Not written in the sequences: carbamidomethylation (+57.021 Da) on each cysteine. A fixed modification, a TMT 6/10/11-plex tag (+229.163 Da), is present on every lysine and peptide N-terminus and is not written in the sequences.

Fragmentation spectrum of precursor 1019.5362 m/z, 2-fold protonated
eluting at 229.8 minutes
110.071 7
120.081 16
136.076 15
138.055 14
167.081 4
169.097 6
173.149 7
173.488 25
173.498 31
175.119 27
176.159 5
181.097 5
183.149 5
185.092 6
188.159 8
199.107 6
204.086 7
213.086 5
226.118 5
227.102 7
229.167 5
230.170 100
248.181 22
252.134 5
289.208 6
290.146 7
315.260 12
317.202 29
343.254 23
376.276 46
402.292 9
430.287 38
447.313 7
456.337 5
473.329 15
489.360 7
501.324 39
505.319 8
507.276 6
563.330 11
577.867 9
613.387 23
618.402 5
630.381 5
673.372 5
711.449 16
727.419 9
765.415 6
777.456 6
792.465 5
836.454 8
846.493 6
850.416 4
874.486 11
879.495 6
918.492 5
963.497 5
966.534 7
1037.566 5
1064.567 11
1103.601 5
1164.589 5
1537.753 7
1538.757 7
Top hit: SLAPEFPLAYLTSEDR
Assignment confidence: 0.90
Alternatives: none found
Formula: C90[13C]4H145N20[15N]O29 | Monoisotopic mass: 2037.0622 Da | Bond coverage: 7 of 15 | Neutral mass: 2037.058 Da | Stretches of unproven order: P4-E5, P7-E14
Fragment assignments:
110.071 7 ?
120.081 16 immonium F
136.076 15 immonium Y
138.055 14 ?
167.081 4 ?
169.097 6 ?
173.149 7 ?
173.488 25 ?
173.498 31 ?
175.119 27 y1
176.159 5 ?
181.097 5 ?
183.149 5 ?
185.092 6 ?
188.159 8 ?
199.107 6 ?
204.086 7 ?
213.086 5 ?
226.118 5 ?
227.102 7 ?
229.167 5 ?
230.170 100 tag ion
248.181 22 ?
252.134 5 ?
289.208 6 a1
290.146 7 y2
315.260 12 ?
317.202 29 b1
343.254 23 ?
376.276 46 ?
402.292 9 a2
430.287 38 b2
447.313 7 ?
456.337 5 ?
473.329 15 a3
489.360 7 ?
501.324 39 b3
505.319 8 ?
507.276 6 ?
563.330 11 ?
577.867 9 ?
613.387 23 ?
618.402 5 ?
630.381 5 ?
673.372 5 ?
711.449 16 ?
727.419 9 b5
765.415 6 ?
777.456 6 ?
792.465 5 ?
836.454 8 ?
846.493 6 a6
850.416 4 ?
874.486 11 b6
879.495 6 ?
918.492 5 ?
963.497 5 ?
966.534 7 ?
1037.566 5 ?
1064.567 11 ?
1103.601 5 ?
1164.589 5 y10
1537.753 7 y13
1538.757 7 y13 iso1

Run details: Taxonomy: Sus scrofa domesticus. Sample details: strain: Large White; material: myocardial tissue. Enzyme used for proteolysis: trypsin. The measurements used Orbitrap Fusion as the mass spectrometer and HCD for fragmentation.